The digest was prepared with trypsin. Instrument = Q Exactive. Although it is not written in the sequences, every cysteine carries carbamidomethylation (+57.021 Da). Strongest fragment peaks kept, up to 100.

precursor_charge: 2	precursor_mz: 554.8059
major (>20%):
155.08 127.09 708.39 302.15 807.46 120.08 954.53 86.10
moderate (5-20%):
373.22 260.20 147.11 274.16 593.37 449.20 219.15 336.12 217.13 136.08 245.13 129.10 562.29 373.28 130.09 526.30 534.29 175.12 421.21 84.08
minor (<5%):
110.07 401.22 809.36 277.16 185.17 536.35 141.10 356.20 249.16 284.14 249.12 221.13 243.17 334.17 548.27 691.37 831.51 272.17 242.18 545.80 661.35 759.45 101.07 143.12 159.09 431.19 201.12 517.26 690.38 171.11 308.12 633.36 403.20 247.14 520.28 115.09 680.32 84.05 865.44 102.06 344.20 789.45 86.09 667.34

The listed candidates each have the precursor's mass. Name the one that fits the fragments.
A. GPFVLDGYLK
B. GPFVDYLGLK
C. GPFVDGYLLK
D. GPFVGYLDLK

Pick C, GPFVDGYLLK. Matched b and y ions per candidate: 9 for A, 10 for B, 12 for C and 9 for D.

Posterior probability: 99%
Fragment matches:
imm(K-NH3) 84.08
imm(L/I) 86.10
imm(F) 120.08
a_2 127.09
y_1-H2O 129.10
y_1-NH3 130.09
imm(Y) 136.08
y_1 147.11
b_2 155.08
internal PF-CO 217.13
internal FV-CO 219.15
y_2-H2O 242.18
y_2-NH3 243.17
internal PF 245.13
internal FV 247.14
internal YL-CO 249.16
y_2 260.20
a_3 274.16
internal YL 277.16
b_3-H2O 284.14
b_3 302.15
internal GYL 334.17
internal DGY 336.12
internal PFV 344.20
a_4 373.22
y_3 373.28
b_4 401.22
internal DGYL 449.20
y_9^2 526.30
y_4 536.35
p-H2O^2 545.80
y_5 593.37
y_6-H2O 690.38
y_6-NH3 691.37
y_6 708.39
y_7-H2O 789.45
y_7 807.46
y_8 954.53